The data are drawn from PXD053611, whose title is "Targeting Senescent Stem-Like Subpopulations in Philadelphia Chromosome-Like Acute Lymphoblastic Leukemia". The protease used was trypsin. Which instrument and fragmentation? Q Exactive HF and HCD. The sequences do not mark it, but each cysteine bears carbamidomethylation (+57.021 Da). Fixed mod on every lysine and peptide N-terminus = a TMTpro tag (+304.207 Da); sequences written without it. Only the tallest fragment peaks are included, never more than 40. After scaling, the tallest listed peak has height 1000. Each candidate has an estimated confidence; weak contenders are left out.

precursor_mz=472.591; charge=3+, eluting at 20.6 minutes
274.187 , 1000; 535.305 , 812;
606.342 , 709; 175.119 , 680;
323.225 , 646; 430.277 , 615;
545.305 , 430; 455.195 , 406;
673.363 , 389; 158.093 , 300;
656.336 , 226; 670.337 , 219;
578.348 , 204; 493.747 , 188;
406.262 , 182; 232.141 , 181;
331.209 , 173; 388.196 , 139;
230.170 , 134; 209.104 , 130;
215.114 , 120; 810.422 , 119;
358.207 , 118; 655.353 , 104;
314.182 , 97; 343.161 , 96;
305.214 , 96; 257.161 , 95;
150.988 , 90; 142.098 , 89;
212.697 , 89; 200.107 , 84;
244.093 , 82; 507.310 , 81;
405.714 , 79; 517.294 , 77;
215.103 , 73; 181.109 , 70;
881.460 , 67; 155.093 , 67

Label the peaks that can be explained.
175.119 y1 +R; 232.141 y2 +G; 331.209 y3 +V; 430.277 y4 +V; 545.305 y5 +D; 673.363 y6 +Q; 810.422 y7 +H; 405.714 y7^2; 881.460 y8 +A; 406.262 b1 +T; 535.305 b2 +E; 606.342 b3 +A; 493.747 b6^2 +HQD; 158.093 y1-17; 215.114 y2-17; 314.182 y3-17; 655.353 y6-18; 656.336 y6-17; 517.294 b2-18; 507.310 a2; 578.348 a3; 181.109 int. AH-28; 209.104 int. AH; 215.103 int. DV; 244.093 int. QD; 343.161 int. QDV; 305.214 intact tag

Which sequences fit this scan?
#1 TEAHQDVVGR (confident)